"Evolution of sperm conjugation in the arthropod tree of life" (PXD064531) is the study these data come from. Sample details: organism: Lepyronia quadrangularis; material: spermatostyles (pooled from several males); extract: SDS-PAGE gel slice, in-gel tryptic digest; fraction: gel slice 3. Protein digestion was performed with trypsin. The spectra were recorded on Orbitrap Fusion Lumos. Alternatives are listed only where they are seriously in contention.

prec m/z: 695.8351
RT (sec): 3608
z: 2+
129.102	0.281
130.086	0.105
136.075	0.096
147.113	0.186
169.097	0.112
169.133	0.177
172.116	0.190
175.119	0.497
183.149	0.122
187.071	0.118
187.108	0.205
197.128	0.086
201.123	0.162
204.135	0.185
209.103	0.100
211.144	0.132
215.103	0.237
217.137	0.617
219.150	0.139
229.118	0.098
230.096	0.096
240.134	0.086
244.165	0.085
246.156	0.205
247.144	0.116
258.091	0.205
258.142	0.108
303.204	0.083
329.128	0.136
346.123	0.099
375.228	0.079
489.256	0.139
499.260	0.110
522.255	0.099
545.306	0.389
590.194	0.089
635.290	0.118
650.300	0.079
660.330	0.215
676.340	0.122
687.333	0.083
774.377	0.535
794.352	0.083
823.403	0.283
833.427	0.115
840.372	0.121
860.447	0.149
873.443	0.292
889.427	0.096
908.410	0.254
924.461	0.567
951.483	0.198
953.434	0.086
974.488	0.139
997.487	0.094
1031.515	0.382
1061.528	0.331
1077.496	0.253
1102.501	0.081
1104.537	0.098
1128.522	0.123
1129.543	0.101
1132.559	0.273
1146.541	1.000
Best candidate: MLDGTVNDAVEAR
ID confidence: 99%
Chemical formula: C56H95N17O22S
Share of listed intensity explained: 36%
Source protein: furin (g.42895, A0A1B6GHW2)
Precursor neutral mass: 1389.656 Da
Order taken from the database: M1-L2, A9-E11
Peak labels:
- 175.12: y1
- 217.14: a2
- 246.16: y2
- 545.31: y5
- 660.33: y6
- 774.38: y7
- 873.44: y8
- 974.49: y9
- 1031.52: y10
- 1128.52: y11-H2O
- 1146.54: y11